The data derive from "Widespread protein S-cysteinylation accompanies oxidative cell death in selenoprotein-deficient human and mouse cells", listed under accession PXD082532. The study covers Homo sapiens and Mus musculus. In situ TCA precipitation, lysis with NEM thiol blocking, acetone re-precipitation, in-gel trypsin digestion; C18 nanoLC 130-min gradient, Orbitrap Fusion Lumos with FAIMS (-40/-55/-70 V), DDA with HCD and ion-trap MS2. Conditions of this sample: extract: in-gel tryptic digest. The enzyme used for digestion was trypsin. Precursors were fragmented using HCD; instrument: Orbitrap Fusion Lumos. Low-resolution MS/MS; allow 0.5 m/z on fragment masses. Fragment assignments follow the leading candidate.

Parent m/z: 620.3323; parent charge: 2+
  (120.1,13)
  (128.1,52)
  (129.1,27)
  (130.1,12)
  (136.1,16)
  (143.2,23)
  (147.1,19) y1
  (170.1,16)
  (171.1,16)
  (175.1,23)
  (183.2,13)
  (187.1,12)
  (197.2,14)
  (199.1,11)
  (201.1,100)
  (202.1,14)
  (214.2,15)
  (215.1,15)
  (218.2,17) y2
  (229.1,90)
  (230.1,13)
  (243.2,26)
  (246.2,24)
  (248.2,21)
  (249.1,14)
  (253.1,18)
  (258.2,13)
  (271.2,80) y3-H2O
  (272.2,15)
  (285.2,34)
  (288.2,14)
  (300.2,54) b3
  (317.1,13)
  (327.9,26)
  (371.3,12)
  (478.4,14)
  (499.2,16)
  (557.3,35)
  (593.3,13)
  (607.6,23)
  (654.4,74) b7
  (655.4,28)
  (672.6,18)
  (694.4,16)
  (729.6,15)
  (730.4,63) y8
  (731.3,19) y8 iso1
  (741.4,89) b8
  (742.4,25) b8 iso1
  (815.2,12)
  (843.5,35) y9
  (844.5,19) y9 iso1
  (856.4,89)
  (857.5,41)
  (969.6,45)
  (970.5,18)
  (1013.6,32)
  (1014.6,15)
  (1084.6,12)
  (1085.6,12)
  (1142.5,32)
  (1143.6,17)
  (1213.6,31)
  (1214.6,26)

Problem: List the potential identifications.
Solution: [-17.0265]-QTSPLGSSLPAAK (99%)

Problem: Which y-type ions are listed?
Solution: y1, y2, y8 and y9.

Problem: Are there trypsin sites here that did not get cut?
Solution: No, none.

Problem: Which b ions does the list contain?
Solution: b3, b7 and b8.